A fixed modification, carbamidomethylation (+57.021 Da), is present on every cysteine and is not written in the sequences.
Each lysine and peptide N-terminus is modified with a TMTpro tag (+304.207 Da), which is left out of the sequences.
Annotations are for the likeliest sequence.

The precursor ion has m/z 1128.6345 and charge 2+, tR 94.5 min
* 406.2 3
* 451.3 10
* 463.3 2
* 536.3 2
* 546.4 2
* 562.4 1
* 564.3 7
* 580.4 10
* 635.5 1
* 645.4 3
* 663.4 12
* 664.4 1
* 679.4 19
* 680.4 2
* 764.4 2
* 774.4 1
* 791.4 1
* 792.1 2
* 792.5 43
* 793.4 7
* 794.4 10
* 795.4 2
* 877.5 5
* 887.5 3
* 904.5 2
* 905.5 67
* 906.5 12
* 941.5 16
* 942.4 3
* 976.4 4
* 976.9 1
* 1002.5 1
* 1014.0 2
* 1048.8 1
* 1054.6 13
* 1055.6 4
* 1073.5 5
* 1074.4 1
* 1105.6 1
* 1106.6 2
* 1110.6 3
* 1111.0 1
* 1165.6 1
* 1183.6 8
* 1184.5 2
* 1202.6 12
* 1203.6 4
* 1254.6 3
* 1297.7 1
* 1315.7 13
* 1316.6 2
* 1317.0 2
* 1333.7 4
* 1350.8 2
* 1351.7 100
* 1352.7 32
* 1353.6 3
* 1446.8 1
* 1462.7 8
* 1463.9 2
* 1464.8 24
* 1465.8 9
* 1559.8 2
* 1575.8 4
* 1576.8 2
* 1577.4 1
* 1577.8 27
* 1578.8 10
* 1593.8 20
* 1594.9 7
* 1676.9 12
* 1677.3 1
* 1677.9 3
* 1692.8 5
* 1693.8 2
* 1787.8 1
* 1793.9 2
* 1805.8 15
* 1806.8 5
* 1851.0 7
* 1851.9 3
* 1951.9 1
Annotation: 1351.7 -> y9; 905.5 -> b6; 792.5 -> b5; 1352.7 -> y9 isotope; 1577.8 -> b12; 1464.8 -> y10; 1593.8 -> y11; 679.4 -> y3; 941.5 -> y5; 1805.8 -> b14; 1054.6 -> y6; 1315.7 -> b10; 906.5 -> b6 isotope; 663.4 -> b4; 1202.6 -> b9; 1676.9 -> b13; 580.4 -> y2; 794.4 -> y4; 1578.8 -> b12 isotope; 451.3 -> y1; 1465.8 -> y10 isotope; 1183.6 -> y7; 1462.7 -> b11; 1851.0 -> y14; 1594.9 -> y11 isotope; 793.4 -> b5 isotope; 564.3 -> b3; 1806.8 -> b14 isotope; 1073.5 -> b8; 877.5 -> a6; 1692.8 -> y12; 1203.6 -> b9 isotope; 1575.8 -> y11-H2O; 1333.7 -> y9-H2O; 406.2 -> b1; 1254.6 -> y8; 1851.9 -> y14 isotope; 645.4 -> b4-H2O; 887.5 -> b6-H2O; 942.4 -> y5 isotope; 680.4 -> y3 isotope; 1463.9 -> b11 isotope; 764.4 -> a5; 1316.6 -> b10 isotope; 1559.8 -> b12-H2O; 1693.8 -> y12 isotope; 536.3 -> a3; 795.4 -> y4 isotope; 664.4 -> b4 isotope; 774.4 -> b5-H2O; 1165.6 -> y7-H2O; 1297.7 -> b10-H2O; 1446.8 -> y10-H2O; 1074.4 -> b8 isotope
Likeliest peptide: TGTVELPAEIFDVEK
Confidence: confident
PTMs: only the fixed ones
Elemental formula: C90[13C]14H168N18[15N]4O32
Monoisotopic mass: 2255.2546 Da
Precursor mass error: -0.1 ppm
Source protein: Large ribosomal subunit protein uL4 (rplD, A0A291QEB1)
Precursor neutral mass: 2255.254 Da
Order not fixed by the main ion series: G2-T3

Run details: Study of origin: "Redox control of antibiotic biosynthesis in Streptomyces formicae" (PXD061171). organism=Streptomyces formicae. Experimental condition: material: whole-cell biomass; medium: SFM agar; time: 5 days growth. The peptides result from digestion with trypsin. Fragmentation by CID; spectra measured on Orbitrap Eclipse. Fragments were measured at unit resolution, so match them within 0.5 m/z.